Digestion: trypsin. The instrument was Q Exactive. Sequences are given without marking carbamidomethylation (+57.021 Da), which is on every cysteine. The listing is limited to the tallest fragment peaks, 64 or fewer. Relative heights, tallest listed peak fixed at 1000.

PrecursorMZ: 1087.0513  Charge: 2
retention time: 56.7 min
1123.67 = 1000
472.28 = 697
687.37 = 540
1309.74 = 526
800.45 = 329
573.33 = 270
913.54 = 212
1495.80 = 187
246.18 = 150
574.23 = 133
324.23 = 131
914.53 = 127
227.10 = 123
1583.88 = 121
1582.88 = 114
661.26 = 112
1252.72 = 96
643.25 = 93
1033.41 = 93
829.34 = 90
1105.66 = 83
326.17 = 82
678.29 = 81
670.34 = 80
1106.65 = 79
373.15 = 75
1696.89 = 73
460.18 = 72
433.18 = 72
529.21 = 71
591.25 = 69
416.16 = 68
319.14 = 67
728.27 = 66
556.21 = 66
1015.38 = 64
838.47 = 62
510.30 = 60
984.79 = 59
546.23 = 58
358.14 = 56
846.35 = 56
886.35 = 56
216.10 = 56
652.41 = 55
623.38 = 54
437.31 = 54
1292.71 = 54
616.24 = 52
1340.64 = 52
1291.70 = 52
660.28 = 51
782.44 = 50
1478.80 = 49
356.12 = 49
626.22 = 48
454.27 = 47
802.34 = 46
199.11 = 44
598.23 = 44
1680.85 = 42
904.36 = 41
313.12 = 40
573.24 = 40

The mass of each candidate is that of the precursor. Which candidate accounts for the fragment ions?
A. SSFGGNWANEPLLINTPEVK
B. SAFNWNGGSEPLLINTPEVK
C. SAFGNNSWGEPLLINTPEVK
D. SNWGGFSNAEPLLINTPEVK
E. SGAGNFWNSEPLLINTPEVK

Candidate C. Matches (b and y ions) = 8 for A, 8 for B, 13 for C, 8 for D and 9 for E.

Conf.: 0.99
Matched peaks:
- 199.11: int TP
- 216.10: int NT
- 227.10: int EP
- 246.18: y2
- 319.14: int FGN
- 324.23: int PLL
- 326.17: int PEV
- 373.15: int GNNS
- 433.18: int FGNN
- 437.31: int PLLI
- 454.27: y4-H2O
- 460.18: b5-NH3
- 472.28: y4
- 573.24: b6-H2O
- 573.33: y5
- 574.23: b6-NH3
- 591.25: b6
- 660.28: b7-H2O
- 661.26: b7-NH3
- 670.34: y6-NH3
- 678.29: b7
- 687.37: y6
- 782.44: y7-H2O
- 800.45: y7
- 846.35: b8-H2O
- 904.36: b9-NH3
- 913.54: y8
- 1033.41: b10-NH3
- 1105.66: y10-H2O
- 1106.65: y10-NH3
- 1123.67: y10
- 1252.72: y11
- 1292.71: y12-NH3
- 1309.74: y12
- 1478.80: y13-NH3
- 1495.80: y13
- 1696.89: y15